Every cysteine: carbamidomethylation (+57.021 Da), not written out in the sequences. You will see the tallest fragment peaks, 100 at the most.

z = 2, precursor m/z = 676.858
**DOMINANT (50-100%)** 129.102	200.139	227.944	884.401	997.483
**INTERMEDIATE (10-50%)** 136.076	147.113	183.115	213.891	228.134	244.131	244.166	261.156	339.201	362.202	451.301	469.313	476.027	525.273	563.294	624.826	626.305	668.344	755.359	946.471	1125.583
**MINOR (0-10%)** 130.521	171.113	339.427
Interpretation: NLKLEETYTNK
Conf.: 99%
Other possibilities: nothing close
Modified residues: none | Chemical formula: C59H97N15O21 | Intensity explained: 78% | Protein's organism: Heterocephalus glaber | Residues the ladder does not order: N1-L2
Annotation:
* 129.102 = y1-H2O
* 997.483 = y8
* 200.139 = a2
* 884.401 = y7
* 563.294 = y9++
* 1125.583 = y9
* 362.202 = y3
* 261.156 = y2
* 136.076 = immonium Y
* 228.134 = b2
* 469.313 = b4
* 755.359 = y6
* 244.131 = y2-NH3
* 147.113 = y1
* 451.301 = b4-H2O
* 525.273 = y4
* 626.305 = y5
* 339.201 = b3-NH3
* 668.344 = p-NH3++

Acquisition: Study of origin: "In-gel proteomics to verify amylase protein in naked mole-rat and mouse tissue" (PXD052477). Species in the dataset: Mus musculus and Heterocephalus glaber. Sample conditions: extract: in-gel tryptic digest. Protein digestion was performed with trypsin. Instrument used: Orbitrap Exploris 480. Fragmentation used: HCD.